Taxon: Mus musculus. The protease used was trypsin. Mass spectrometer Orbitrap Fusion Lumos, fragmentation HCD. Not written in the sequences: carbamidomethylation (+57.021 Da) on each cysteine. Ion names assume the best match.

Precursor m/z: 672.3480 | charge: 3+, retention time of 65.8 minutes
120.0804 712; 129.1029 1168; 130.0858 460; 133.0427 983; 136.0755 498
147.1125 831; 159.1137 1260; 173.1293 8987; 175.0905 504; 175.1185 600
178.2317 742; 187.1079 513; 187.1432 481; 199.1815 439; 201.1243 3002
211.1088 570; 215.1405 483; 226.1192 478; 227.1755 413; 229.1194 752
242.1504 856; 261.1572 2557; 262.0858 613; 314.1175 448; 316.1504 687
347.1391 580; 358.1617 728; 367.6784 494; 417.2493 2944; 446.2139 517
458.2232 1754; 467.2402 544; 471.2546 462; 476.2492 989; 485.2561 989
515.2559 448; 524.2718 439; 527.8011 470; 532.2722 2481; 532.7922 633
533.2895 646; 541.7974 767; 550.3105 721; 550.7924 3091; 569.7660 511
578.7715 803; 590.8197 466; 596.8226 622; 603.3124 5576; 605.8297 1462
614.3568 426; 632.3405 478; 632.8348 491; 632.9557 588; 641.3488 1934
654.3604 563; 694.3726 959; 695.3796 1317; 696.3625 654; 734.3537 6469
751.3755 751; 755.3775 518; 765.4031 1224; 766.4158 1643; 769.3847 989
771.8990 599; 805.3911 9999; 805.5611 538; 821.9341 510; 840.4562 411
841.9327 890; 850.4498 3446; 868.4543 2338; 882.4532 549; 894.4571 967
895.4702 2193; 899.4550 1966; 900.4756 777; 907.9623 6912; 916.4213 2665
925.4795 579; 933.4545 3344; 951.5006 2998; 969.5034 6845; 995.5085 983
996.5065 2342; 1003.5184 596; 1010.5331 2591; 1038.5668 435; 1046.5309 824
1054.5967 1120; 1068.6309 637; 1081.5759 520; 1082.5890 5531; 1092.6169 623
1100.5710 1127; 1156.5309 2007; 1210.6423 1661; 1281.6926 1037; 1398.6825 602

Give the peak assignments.
y1-H2O (129.1029), y1-NH3 (130.0858), y1 (147.1125), a2 (173.1293), internal-LT-CO (187.1432), b2 (201.1243), internal-LT (215.1405), internal-LQ (242.1504), y2 (261.1572), b3 (316.1504), y7++ (367.6784), y4 (417.2493), y9-H2O++ (458.2232), b9-H2O++ (476.2492), b9++ (485.2561), y5-NH3 (515.2559), y5 (532.2722), b10-H2O++ (532.7922), b10-NH3++ (533.2895), b10++ (541.7974), b11-H2O++ (596.8226), y6 (603.3124), b11++ (605.8297), b12-H2O++ (632.3405), b12-NH3++ (632.8348), b12++ (641.3488), y7 (734.3537), b7 (755.3775), y8 (805.3911), y15++ (821.9341), a8 (840.4562), y16-NH3++ (841.9327), y16++ (850.4498), b8 (868.4543), y17-NH3++ (899.4550), y17++ (907.9623), y9-NH3 (916.4213), y9 (933.4545), b9-H2O (951.5006), b9 (969.5034), y10 (1046.5309), a10 (1054.5967), b10 (1082.5890), b11 (1210.6423), b12 (1281.6926)

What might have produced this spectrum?
TVDGPRELTLQAMADGVNK
Posterior probability: 99%